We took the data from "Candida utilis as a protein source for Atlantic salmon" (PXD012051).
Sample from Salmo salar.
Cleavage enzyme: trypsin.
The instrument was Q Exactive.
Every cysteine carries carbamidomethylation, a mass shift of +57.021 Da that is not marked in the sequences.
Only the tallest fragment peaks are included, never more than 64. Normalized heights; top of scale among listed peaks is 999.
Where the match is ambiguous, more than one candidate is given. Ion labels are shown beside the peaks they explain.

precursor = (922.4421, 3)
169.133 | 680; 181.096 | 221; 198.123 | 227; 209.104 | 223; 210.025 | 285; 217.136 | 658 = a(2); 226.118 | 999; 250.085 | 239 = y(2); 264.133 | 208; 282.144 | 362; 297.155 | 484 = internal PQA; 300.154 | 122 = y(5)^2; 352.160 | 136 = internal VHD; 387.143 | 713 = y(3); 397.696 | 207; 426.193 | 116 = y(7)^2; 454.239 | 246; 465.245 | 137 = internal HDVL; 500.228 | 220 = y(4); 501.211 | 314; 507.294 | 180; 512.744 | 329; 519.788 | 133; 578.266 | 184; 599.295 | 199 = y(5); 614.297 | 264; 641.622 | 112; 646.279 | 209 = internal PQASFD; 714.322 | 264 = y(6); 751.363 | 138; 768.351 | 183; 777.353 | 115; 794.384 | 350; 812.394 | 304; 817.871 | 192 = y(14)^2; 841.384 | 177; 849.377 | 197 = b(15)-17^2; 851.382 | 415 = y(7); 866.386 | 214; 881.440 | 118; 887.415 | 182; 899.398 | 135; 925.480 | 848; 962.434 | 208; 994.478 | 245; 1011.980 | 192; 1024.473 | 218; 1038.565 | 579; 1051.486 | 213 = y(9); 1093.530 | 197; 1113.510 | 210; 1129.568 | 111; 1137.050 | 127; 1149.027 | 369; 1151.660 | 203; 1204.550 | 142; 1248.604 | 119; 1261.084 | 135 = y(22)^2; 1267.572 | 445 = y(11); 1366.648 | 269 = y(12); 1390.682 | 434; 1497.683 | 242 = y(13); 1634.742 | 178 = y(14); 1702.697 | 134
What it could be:
1. IMPQASFDQLHMVSETVHDVLHAC, probability 90%
PTMs: only the fixed ones
Calculated mass: 2764.2771 Da
Intensity explained: 34%
Observed mass: 2764.304 Da
Specificity: one end was not made by the enzyme